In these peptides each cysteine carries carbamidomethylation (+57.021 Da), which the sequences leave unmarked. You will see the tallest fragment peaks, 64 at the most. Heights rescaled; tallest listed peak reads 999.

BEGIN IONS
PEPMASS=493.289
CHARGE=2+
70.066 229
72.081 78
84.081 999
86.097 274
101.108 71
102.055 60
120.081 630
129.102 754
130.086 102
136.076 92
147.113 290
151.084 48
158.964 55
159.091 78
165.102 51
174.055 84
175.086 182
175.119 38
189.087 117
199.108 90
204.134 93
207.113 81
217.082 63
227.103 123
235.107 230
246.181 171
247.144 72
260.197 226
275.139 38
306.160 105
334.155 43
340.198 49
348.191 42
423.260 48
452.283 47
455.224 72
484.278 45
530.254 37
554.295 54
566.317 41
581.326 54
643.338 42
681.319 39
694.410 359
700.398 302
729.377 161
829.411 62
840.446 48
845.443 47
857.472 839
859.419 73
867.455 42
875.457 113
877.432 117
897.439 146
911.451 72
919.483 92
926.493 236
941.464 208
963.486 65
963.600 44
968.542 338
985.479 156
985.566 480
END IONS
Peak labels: {"84.081": "imm(K-17)", "86.097": "imm(L/I)", "101.108": "a1", "129.102": "y1-18", "130.086": "y1-17", "136.076": "imm(Y)", "147.113": "y1", "204.134": "y2", "275.139": "b2-17", "484.278": "p-18^2", "581.326": "y5", "694.410": "y6", "840.446": "y7-17", "857.472": "y7", "985.566": "p"}
Best match: KYIEIIGK plus a sodium ion in place of a proton (+21.982 Da), site not determined, probability 90%
Protein match: K(+)-insensitive pyrophosphate-energized proton pump (hppA, A0A2K5AQX4)
Residues: 624-631
Protein's organism: Candidatus Nitrosocaldus
Neutral mass: 984.563 Da

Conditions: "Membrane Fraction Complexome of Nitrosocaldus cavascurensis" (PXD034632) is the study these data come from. Species of origin: Candidatus Nitrosocaldus cavascurensis. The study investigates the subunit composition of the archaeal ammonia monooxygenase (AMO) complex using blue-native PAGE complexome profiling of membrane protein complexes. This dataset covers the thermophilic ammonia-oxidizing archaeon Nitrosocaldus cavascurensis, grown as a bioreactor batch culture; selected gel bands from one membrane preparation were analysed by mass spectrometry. Recorded for this sample: material: cell membrane fraction; medium: freshwater medium with 1 mM ammonium chloride and 1 mM pyruvate; setting: bioreactor batch culture at 68 °C, pH 7.0; extract: n-dodecyl-beta-D-maltoside solubilized membrane proteins, blue-native PAGE gel bands. The proteins underwent trypsin digestion. Spectra from Q Exactive HF. Peaks come from MaxQuant's processed lists, in which most multiply charged fragments are given as 1+.